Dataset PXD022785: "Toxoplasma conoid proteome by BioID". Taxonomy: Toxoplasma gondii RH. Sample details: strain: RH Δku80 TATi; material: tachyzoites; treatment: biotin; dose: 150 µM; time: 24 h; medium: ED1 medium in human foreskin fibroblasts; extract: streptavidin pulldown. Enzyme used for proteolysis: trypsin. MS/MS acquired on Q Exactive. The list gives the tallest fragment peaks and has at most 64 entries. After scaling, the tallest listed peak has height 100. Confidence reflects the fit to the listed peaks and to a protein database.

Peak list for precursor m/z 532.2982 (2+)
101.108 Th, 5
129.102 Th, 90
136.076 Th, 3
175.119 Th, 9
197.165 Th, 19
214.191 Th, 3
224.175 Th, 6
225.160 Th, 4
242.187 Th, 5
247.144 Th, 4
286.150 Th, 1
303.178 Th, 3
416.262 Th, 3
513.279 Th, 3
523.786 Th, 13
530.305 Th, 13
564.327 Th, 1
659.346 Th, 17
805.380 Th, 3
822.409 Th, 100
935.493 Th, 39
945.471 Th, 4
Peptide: KIYENIQR
Reliability: secure
Formula: C47H78N14O14
Calculated mass: 1062.5822 Da
Matched intensity: 66%
Bond coverage: 7 of 7
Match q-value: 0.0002
Protein's organism: Toxoplasma gondii
Explained peaks:
m/z 101.108: a(1)
m/z 136.076: imm. Y
m/z 175.119: y(1)
m/z 214.191: a(2)
m/z 224.175: b(2)-H2O
m/z 225.160: b(2)-NH3
m/z 242.187: b(2)
m/z 286.150: y(2)-NH3
m/z 303.178: y(2)
m/z 416.262: y(3)
m/z 513.279: y(4)-NH3
m/z 523.786: prec-NH3 2+
m/z 530.305: y(4)
m/z 659.346: y(5)
m/z 805.380: y(6)-NH3
m/z 822.409: y(6)
m/z 935.493: y(7)